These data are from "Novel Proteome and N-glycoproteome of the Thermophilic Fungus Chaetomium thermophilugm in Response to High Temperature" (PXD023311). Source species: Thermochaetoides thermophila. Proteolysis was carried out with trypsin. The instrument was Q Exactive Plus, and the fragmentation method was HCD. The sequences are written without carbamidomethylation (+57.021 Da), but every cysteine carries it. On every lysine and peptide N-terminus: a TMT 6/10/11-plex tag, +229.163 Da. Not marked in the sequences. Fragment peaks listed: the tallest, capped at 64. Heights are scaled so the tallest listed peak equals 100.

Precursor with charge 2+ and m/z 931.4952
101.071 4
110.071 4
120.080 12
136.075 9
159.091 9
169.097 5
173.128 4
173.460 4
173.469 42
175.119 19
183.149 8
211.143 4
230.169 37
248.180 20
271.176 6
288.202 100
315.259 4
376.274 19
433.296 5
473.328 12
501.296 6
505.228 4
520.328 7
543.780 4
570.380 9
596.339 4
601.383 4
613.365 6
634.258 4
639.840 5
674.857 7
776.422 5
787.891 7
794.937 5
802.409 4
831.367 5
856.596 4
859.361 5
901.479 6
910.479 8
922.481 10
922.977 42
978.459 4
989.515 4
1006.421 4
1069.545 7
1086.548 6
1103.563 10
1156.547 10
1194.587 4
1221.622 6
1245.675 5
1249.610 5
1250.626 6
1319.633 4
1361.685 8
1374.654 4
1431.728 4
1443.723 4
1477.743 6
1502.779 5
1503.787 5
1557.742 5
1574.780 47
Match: RDFQYFYPLDLR
Probability: 98%
Could also be: -
Formula: C86[13C]4H129N20[15N]O22; Mass error: +1.8 ppm; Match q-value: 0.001
Marked peaks: 101.071 = immonium Q; 120.080 = immonium F; 136.075 = immonium Y; 175.119 = y1; 183.149 = internal PL-CO; 211.143 = internal PL; 230.169 = cleaved tag; 271.176 = y2-NH3; 288.202 = y2; 501.296 = b2; 543.780 = b6²⁺; 596.339 = y5-NH3; 613.365 = y5; 776.422 = b4; 787.891 = b10²⁺; 922.481 = precursor-H2O²⁺; 922.977 = precursor-NH3²⁺; 1086.548 = b6; 1221.622 = a7; 1249.610 = b7; 1361.685 = y10; 1557.742 = b10-NH3; 1574.780 = b10